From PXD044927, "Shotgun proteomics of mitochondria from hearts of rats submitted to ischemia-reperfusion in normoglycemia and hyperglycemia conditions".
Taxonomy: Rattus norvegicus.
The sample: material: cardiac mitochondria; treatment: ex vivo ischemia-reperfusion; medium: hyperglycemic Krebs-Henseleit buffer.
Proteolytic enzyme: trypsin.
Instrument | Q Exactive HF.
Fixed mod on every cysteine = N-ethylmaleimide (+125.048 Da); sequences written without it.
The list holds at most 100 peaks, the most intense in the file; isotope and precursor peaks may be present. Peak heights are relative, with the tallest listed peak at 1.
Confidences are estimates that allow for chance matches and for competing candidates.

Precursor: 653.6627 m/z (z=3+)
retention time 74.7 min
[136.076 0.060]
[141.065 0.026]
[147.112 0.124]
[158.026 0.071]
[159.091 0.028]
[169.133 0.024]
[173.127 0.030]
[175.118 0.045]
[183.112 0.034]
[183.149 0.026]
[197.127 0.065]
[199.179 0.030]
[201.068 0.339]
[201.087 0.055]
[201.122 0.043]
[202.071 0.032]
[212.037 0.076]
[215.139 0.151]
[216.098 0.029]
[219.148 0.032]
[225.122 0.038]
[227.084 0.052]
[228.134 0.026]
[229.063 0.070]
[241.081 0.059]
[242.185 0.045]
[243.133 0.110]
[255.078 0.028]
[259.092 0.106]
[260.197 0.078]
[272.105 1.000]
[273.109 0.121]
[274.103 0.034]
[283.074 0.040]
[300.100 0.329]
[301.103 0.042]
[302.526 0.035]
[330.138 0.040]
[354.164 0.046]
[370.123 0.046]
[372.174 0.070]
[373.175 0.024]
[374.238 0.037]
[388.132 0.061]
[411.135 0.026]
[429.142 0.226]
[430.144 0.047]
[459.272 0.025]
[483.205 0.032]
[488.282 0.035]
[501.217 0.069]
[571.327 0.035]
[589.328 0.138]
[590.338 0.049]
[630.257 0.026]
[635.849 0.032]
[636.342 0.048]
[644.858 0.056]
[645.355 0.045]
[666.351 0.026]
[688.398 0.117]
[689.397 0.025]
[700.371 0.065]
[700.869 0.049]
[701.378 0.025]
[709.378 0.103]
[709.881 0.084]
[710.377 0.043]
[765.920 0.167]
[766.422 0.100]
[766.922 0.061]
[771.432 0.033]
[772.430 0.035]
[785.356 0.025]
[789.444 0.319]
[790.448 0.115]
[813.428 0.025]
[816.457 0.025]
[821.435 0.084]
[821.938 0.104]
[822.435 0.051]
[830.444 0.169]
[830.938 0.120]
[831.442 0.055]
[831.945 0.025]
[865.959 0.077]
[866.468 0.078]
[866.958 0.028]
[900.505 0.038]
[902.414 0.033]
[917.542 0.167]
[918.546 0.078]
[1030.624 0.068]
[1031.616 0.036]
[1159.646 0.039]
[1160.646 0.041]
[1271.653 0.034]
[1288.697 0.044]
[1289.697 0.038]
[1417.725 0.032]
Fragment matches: y1 +K = 147.112; y2 +L = 260.197; y3 +N = 374.238; y4 +N = 488.282; y5 +T = 589.328; y6 +V = 688.398; y7 +T = 789.444; y8 +K = 917.542; y8 2+ = 459.272; y9 +L = 1030.624; y11 +EE = 1288.697; y11 2+ = 644.858; y12 2+ +E = 709.378; y13 2+ +L = 765.920; y14 2+ +E = 830.444; y15 2+ +A = 865.959; b2 +CA = 300.100; b3 +E = 429.142; y2-H2O = 242.185; y7-H2O = 771.432; y8-NH3 = 900.505; y11-H2O 2+ = 635.849; y11-NH3 2+ = 636.342; y12-H2O 2+ = 700.371; y14-H2O 2+ = 821.435; b3-H2O = 411.135; a1 = 201.068; a2 = 272.105; int(TV-CO) = 173.127; int(TV-H2O) = 183.112; int(AE) = 201.087; int(TV) = 201.122; int(EL-CO) = 215.139; int(TN) = 216.098; int(EL-H2O) = 225.122; int(NL) = 228.134; int(EE-H2O) = 241.081; int(EL) = 243.133; int(EE) = 259.092; int(TNN) = 330.138; int(ELE-H2O) = 354.164; int(EEE-H2O) = 370.123; int(ELE) = 372.174; int(EEE) = 388.132; int(ELEE) = 501.217; a1 iso1 = 202.071; a2 iso1 = 273.109; b2 iso1 = 301.103; int(ELE) iso1 = 373.175; b3 iso1 = 430.144; y11 2+ iso1 = 645.355; y6 iso1 = 689.397; y12-H2O 2+ iso1 = 700.869; y12 2+ iso1 = 709.881; y12 2+ iso2 = 710.377; y13 2+ iso1 = 766.422; y13 2+ iso2 = 766.922; y7 iso1 = 790.448; y14-H2O 2+ iso1 = 821.938; y14-H2O 2+ iso2 = 822.435; y15 2+ iso1 = 866.468; y8 iso1 = 918.546; y11 iso1 = 1289.697
Call: CAELEEELKTVTNNLK (prob. 99%)
Mods: only the fixed ones
Calculated monoisotopic mass: 1957.9667 Da
Mass error: -0.2 ppm
Share of listed intensity explained: 80%
Bond coverage: 14 of 15
Source protein: Tropomyosin alpha-1 chain (Tpm1, P04692)
Species: Rattus norvegicus
Measured neutral mass: 1957.966 Da
Order taken from the database: none